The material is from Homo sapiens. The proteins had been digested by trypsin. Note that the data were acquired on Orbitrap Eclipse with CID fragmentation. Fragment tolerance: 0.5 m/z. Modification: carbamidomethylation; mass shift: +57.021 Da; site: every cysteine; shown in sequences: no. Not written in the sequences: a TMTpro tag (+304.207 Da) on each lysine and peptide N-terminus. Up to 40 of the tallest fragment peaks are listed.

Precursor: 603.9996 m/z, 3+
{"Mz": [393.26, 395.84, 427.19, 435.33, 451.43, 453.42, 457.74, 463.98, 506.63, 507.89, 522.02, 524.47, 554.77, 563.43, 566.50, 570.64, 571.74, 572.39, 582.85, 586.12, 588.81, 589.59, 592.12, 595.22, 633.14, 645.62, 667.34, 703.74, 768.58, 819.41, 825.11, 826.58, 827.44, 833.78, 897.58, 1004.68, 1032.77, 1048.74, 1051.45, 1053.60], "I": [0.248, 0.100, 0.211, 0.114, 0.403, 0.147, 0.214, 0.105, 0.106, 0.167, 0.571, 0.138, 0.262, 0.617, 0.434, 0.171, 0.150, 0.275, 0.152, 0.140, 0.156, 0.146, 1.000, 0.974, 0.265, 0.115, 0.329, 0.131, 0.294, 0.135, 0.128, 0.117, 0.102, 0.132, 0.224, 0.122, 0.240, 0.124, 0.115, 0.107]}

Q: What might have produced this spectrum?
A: IHETQETTDK - almost certain

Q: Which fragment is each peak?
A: 393.26 is b4(2+); 451.43 is y1; 457.74 is b5(2+); 522.02 is b6(2+); 563.43 is b7-H2O(2+) or y7(2+); 566.50 is y2; 572.39 is b7(2+); 667.34 is y3; 768.58 is y4; 897.58 is y5

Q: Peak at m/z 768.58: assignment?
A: The signal at m/z 768.58 is annotated y4: the last 4 residues (TTDK), charge 1+.

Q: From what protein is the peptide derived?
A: MORC family CW-type zinc finger protein 3 (MORC3, Q14149), residues 678 to 687.

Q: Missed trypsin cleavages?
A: There are none.